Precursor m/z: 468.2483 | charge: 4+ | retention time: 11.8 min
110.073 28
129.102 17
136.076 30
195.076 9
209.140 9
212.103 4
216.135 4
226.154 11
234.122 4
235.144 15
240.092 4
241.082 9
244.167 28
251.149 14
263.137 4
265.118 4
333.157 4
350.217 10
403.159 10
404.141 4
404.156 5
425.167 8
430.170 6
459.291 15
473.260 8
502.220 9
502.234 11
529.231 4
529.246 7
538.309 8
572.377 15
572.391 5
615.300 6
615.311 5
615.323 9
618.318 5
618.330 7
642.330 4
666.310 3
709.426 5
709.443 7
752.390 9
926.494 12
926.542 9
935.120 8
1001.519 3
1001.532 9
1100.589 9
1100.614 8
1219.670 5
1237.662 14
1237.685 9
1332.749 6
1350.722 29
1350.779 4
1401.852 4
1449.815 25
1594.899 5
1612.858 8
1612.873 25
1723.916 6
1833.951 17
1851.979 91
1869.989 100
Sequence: QEYVLHVYEHLSKPK
P(correct): 0.99
Error: -7.7 ppm
Bond coverage: 10 of 14
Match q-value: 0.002
From protein: SLAM family member 7 (SLAMF7, Q9NQ25)
Protein positions: 118-132
Taxon: Homo sapiens
Precursor neutral mass: 1868.964 Da
Order taken from the database: Q1-E2, Y8-E9, S12-K13, P14-K15
Matched peaks:
110.073 28 H immonium
129.102 17 y1-H2O
136.076 30 Y immonium
195.076 9 ?
209.140 9 ?
212.103 4 ?
216.135 4 ?
226.154 11 y2-H2O
234.122 4 ?
235.144 15 ?
240.092 4 ?
241.082 9 b2-NH3
244.167 28 y2
251.149 14 ?
263.137 4 ?
265.118 4 ?
333.157 4 ?
350.217 10 int. VLH
403.159 10 b3-H2O
404.141 4 b3-NH3
404.156 5 ?
425.167 8 ?
430.170 6 int. YEH
459.291 15 y4
473.260 8 ?
502.220 9 ?
502.234 11 b4-H2O
529.231 4 ?
529.246 7 ?
538.309 8 y13+++
572.377 15 y5
572.391 5 ?
615.300 6 ?
615.311 5 b5-H2O
615.323 9 ?
618.318 5 ?
618.330 7 ?
642.330 4 ?
666.310 3 ?
709.426 5 ?
709.443 7 y6
752.390 9 ?
926.494 12 ?
926.542 9 ?
935.120 8 ?
1001.519 3 ?
1001.532 9 y8
1100.589 9 ?
1100.614 8 y9
1219.670 5 y10-H2O
1237.662 14 y10
1237.685 9 ?
1332.749 6 y11-H2O
1350.722 29 ?
1350.779 4 y11
1401.852 4 ?
1449.815 25 y12
1594.899 5 y13-H2O
1612.858 8 ?
1612.873 25 y13
1723.916 6 y14-H2O
1833.951 17 ?
1851.979 91 ?
1869.989 100 precursor

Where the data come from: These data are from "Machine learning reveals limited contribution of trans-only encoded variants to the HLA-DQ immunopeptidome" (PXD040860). Derived from Homo sapiens. Experimental condition: run type: fraction series; strain: IHW09072; material: HLA-homozygous B lymphoblastoid cells; medium: RPMI with 15% fetal bovine serum and sodium pyruvate; extract: HLA-DQ-bound peptides (SPVL3 antibody affinity eluate); fraction: RP-HPLC fraction 21. No protease was added before measurement. For these measurements the instrument was TripleTOF 5600.